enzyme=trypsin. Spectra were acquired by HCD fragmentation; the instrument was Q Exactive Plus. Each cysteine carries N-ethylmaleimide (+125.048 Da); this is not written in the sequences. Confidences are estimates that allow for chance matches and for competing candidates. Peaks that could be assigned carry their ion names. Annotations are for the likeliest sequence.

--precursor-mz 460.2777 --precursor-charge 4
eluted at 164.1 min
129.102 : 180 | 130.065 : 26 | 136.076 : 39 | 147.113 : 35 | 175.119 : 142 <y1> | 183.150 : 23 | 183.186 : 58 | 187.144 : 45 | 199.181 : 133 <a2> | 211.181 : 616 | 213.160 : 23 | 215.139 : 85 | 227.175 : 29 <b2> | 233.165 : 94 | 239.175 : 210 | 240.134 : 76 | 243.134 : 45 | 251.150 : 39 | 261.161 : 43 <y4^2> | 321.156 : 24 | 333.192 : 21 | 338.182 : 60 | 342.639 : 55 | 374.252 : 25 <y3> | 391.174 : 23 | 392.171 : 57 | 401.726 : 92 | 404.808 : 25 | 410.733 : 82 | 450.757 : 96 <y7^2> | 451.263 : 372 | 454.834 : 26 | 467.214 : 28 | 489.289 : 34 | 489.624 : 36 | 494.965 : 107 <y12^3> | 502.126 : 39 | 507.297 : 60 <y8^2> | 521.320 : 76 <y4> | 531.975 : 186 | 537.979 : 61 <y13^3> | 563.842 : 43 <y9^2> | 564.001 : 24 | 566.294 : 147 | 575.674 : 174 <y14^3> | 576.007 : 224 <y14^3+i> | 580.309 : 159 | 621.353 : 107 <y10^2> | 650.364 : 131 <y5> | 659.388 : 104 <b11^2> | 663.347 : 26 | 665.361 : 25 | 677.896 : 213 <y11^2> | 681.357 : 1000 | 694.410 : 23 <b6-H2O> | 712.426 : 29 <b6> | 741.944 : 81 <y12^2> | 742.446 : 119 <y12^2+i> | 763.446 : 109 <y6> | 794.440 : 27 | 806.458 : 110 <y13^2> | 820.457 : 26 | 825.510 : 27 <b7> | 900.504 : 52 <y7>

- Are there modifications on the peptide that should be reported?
  Negative.

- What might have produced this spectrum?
  1) ILEKIDILHLEFAKR - 99%

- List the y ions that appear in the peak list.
  y1, y3, y4, y5, y6, y7, y8, y9, y10, y11, y12, y13 and y14.